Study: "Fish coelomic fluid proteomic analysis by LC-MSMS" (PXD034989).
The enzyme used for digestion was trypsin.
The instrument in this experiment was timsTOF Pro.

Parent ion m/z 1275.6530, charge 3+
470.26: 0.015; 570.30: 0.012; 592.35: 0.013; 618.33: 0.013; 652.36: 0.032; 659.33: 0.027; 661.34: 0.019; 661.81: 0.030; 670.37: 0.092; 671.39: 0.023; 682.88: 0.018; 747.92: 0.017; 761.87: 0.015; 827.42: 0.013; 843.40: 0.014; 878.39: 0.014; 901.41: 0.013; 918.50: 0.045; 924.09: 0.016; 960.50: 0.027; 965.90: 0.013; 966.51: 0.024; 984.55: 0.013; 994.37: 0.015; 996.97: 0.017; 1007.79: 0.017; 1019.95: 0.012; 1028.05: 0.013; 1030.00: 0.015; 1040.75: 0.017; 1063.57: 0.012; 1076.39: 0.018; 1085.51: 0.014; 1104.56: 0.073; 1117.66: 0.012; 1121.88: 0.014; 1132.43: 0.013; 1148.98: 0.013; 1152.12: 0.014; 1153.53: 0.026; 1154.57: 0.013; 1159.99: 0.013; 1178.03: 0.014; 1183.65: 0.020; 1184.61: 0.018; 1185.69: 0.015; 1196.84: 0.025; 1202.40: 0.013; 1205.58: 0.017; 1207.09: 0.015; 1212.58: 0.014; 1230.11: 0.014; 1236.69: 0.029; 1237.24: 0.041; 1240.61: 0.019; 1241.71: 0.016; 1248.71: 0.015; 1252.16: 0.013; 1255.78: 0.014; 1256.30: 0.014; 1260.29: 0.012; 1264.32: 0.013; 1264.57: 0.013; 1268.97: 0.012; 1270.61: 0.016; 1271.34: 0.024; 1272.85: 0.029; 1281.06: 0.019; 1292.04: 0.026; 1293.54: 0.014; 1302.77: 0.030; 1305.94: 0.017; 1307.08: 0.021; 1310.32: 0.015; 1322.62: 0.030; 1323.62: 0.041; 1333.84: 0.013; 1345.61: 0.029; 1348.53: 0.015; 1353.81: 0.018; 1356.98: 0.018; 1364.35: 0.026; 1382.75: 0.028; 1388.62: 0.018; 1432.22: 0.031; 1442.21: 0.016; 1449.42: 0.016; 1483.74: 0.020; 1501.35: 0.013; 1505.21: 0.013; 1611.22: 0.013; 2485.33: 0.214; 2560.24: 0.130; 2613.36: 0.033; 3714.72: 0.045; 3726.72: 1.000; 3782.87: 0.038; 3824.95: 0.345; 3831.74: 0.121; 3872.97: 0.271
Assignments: y11 (1322.62), y11(2+) (661.81), y13(2+) +TV (761.87), y14(2+) +Y (843.40), y22 (2560.24), b4 (470.26), b6 +SI (670.37), b9 +PAQ (966.51), y15-NH3(2+) (878.39), y19-NH3(2+) (1085.51), b6-H2O (652.36), b23-H2O (2485.33), y11+i (1323.62)
Ranking: {"LQDISIPAQISVPEFTILSSYTVPAM(ox)NIDFEEIK": "tentative"}
Precursor neutral mass: 3823.937 Da